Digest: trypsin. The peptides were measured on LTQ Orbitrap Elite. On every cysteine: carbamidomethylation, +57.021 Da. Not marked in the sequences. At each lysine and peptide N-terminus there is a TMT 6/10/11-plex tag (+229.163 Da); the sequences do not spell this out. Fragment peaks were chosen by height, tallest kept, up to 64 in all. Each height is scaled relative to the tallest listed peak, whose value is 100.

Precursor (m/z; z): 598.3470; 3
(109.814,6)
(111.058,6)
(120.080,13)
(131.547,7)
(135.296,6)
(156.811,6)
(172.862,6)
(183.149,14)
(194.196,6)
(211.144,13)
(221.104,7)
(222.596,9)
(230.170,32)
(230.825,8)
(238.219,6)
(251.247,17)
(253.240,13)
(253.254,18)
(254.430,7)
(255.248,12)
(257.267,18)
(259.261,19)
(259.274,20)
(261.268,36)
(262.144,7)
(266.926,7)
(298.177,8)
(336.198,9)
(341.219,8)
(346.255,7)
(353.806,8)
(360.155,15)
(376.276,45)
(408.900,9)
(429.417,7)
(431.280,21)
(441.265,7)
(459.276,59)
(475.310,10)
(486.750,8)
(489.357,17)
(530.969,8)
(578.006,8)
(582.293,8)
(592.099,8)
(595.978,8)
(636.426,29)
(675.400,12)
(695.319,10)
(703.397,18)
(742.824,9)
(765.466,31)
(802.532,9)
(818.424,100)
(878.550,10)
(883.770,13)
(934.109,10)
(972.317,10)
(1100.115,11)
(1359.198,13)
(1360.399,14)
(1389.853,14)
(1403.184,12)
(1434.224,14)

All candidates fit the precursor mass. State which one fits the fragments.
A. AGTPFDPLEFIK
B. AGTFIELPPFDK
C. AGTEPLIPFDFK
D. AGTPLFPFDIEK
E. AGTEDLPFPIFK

A fits best. Matches among the b and y ions: 8 for A, 2 for B, 2 for C, 2 for D and 3 for E.

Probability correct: 99%
Assignments:
m/z 818.424: b6+
m/z 459.276: b3+
m/z 376.276: y1+
m/z 230.170: whole tag
m/z 765.466: y4+
m/z 636.426: y3+
m/z 431.280: a3+
m/z 703.397: b5+
m/z 489.357: y2+
m/z 360.155: internal PFD
m/z 120.080: Imm-F
m/z 675.400: a5+
m/z 878.550: y5+
m/z 441.265: b3-H2O+